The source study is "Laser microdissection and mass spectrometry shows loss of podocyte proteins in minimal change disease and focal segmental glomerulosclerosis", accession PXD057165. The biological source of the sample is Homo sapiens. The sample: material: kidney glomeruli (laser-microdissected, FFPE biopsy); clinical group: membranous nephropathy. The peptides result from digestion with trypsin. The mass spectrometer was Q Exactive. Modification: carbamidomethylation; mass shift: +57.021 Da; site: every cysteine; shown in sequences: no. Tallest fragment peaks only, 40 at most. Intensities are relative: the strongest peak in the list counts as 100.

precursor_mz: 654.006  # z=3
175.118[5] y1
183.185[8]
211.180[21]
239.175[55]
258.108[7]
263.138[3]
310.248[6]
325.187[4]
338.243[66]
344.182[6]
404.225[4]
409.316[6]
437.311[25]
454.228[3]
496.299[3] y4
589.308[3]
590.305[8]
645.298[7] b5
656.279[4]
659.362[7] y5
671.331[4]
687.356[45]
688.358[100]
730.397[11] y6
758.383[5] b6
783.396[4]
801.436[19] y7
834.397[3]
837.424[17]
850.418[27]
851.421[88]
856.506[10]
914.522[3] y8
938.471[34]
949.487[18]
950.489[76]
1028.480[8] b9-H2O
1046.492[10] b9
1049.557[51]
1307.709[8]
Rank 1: RDMELLSNSLAAYAHIR
Chance of being right: 0.90
PTMs: none | Species: Homo sapiens | Order not shown by the fragments: R1-L5, S7-S9, A14-I16